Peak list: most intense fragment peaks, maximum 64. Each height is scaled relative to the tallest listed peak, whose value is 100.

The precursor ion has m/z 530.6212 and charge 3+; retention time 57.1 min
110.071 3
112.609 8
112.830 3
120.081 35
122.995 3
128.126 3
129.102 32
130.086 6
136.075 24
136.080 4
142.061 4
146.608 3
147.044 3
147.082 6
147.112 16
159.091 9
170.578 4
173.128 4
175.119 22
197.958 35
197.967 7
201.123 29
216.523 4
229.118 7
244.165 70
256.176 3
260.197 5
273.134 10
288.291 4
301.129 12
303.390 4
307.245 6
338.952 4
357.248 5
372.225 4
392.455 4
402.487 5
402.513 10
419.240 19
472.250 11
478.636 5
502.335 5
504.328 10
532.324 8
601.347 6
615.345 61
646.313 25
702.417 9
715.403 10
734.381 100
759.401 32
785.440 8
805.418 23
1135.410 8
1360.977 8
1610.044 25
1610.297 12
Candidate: RVYISDAAEDLLPK
Estimated confidence: firm, 99%
Mods: none | Calculated mass: 1588.8461 Da | Precursor mass error: -2.7 ppm | Intensity explained: 45% | Order not fixed by the main ion series: R1-V2, S5-D6, A8-L11
Fragment ions: 120.08 (b2-NH3(2+)); 129.10 (y1-H2O); 130.09 (y1-NH3); 136.08 (immonium Y); 147.11 (y1); 244.17 (y2); 256.18 (b2); 357.25 (y3); 419.24 (b3); 504.33 (a4); 532.32 (b4); 601.35 (b5-H2O); 734.38 (b6); 785.44 (y7); 805.42 (b7)

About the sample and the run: The sample under study is from Schistosoma mansoni. Recorded for this sample: material: esophageal fragment of adult worm; time: adult, 45 days after mouse infection. Protease: trypsin. The measurements were made on Q Exactive HF.